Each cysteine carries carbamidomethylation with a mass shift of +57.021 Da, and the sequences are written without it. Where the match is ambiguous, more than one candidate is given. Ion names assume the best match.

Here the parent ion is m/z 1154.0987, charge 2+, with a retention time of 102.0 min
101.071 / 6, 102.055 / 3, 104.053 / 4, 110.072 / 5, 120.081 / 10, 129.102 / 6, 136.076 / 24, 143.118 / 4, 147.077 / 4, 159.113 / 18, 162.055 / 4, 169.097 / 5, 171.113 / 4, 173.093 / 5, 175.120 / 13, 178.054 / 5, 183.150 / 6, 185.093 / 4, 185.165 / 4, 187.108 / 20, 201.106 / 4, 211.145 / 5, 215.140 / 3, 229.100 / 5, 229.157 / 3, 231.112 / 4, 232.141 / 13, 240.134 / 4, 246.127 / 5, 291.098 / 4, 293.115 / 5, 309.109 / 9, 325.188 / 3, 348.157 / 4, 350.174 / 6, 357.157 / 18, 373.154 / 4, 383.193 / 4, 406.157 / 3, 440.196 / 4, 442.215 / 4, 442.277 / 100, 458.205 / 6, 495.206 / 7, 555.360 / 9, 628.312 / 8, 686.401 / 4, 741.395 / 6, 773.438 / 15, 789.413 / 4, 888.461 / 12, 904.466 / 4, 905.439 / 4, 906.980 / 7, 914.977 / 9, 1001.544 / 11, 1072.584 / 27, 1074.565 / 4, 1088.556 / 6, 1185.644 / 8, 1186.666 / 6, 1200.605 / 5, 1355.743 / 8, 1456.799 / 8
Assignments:
175.120 → y1 +R
232.141 → y2 +G
442.277 → y4 +PI
555.360 → y5 +I
686.401 → y6 +M
773.438 → y7 +S
888.461 → y8 +D
1001.544 → y9 +I
1072.584 → y10 +A
1456.799 → y14
914.977 → y17²⁺ +PM(ox)Q
187.108 → b2 +SV
350.174 → b3 +Y
169.097 → b2-H2O
159.113 → a2
143.118 → int GL-CO
171.113 → int GL
183.150 → int IP-CO
211.145 → int IP
293.115 → int YE
373.154 → int PM(ox)Q
101.071 → immonium Q
102.055 → immonium E
104.053 → immonium M
136.076 → immonium Y
Leading candidate: SVYEPM(ox)QTGLIAIDSMIPIGR (good, 90%)
PTMs: oxidation on M6; Elemental formula: C101H167N25O32S2; Error: +7.7 ppm; Matched intensity: 62%; Cleavages seen: 13 of 20; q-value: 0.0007

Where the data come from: The biological material was derived from Marchantia polymorpha. The study sets up miniTurbo-based proximity biotin labelling in the liverwort Marchantia polymorpha, using the plasma membrane SNARE proteins MpSYP12A and MpSYP13B as baits. Streptavidin pulldowns are compared with a Myc co-immunoprecipitation approach to identify candidate interactors of each SNARE. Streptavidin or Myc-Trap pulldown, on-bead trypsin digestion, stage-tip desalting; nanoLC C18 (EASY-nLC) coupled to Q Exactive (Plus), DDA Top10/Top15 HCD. enzyme=trypsin. Data were collected with HCD fragmentation on Q Exactive.